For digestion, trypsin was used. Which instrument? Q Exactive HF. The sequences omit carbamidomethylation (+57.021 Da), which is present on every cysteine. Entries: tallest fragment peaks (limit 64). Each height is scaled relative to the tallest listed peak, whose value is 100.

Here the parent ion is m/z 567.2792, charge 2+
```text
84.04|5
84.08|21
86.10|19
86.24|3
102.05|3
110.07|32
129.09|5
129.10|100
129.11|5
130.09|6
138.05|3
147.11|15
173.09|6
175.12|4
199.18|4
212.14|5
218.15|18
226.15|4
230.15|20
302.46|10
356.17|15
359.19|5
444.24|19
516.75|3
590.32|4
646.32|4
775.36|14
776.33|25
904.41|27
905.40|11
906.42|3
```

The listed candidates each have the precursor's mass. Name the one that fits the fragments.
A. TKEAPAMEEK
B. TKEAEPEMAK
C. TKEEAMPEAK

Option: C; peptide: TKEEAMPEAK.

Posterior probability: 0.99
Matched peaks: immonium E-H2O (84.04) | immonium K-NH3 (84.08) | immonium E (102.05) | y1-H2O (129.10) | y1-NH3 (130.09) | y1 (147.11) | b2-H2O (212.14) | y2 (218.15) | b2 (230.15) | b3 (359.19) | y4 (444.24) | y9 2+ (516.75) | y6 (646.32) | y7 (775.36) | y8 (904.41)